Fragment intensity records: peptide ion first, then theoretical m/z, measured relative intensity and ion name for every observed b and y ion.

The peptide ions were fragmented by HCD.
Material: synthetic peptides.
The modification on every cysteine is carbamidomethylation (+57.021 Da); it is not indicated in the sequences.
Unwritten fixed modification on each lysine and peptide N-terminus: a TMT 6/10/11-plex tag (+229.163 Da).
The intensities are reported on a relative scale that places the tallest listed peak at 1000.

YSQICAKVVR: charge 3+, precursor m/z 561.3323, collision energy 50
    (175.119, 1000) y(1)
    (274.187, 118) y(2)
    (373.256, 88) y(3)
    (393.234, 471) b(1)
    (480.266, 500) b(2)
    (608.324, 735) b(3)
    (721.408, 177) b(4)
    (801.551, 29) y(5)
    (881.439, 147) b(5)
    (952.476, 88) b(6)
    (961.581, 88) y(6)
    (1074.666, 59) y(7)
    (1289.756, 29) y(9)

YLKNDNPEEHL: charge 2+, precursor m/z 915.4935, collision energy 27
    (269.161, 340) y(2)
    (393.234, 40) b(1)
    (398.203, 90) y(3)
    (506.318, 40) b(2)
    (527.246, 20) y(4)
    (546.826, 70) b(5)^2
    (603.848, 60) b(6)^2
    (624.299, 180) y(5)
    (652.374, 20) b(7)^2
    (716.895, 180) b(8)^2
    (738.342, 410) y(6)
    (781.417, 610) b(9)^2
    (849.946, 1000) b(10)^2
    (863.576, 50) b(3)
    (977.618, 20) b(4)
    (1092.645, 400) b(5)
    (1206.688, 130) b(6)
    (1324.669, 20) y(9)
    (1432.784, 70) b(8)
    (1437.754, 20) y(10)
    (1561.826, 110) b(9)

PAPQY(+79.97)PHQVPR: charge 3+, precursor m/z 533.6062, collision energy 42
    (175.119, 500) y(1)
    (272.172, 340) y(2)
    (318.682, 170) y(5)^2
    (367.209, 90) y(6)^2
    (371.240, 190) y(3)
    (398.260, 1000) b(2)
    (495.313, 30) b(3)
    (499.299, 430) y(4)
    (550.760, 100) b(7)^2
    (601.279, 110) y(9)^2
    (614.789, 50) b(8)^2
    (623.371, 580) b(4)
    (636.358, 300) y(5)
    (733.410, 440) y(6)
    (866.401, 180) b(5)
    (976.440, 50) y(7)
    (1201.551, 50) y(9)

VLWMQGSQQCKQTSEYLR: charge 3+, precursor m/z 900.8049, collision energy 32
    (175.119, 750) y(1)
    (329.239, 1000) b(1)
    (442.323, 750) b(2)
    (451.266, 500) y(3)
    (628.402, 500) b(3)
    (759.443, 250) b(4)
    (887.501, 250) b(5)
    (907.457, 500) y(13)^2
    (1037.006, 250) y(15)^2
    (1130.046, 500) y(16)^2
    (1186.588, 500) y(17)^2
    (1263.648, 250) b(17)^2

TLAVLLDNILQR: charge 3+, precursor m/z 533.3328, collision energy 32
    (175.119, 130) y(1)
    (303.178, 120) y(2)
    (416.262, 350) y(3)
    (444.302, 50) b(2)
    (515.339, 440) b(3)
    (529.346, 100) y(4)
    (614.407, 1000) b(4)
    (643.389, 300) y(5)
    (727.492, 680) b(5)
    (758.416, 610) y(6)
    (840.576, 40) b(6)
    (871.500, 330) y(7)
    (955.603, 40) b(7)
    (984.584, 80) y(8)
    (1069.646, 60) b(8)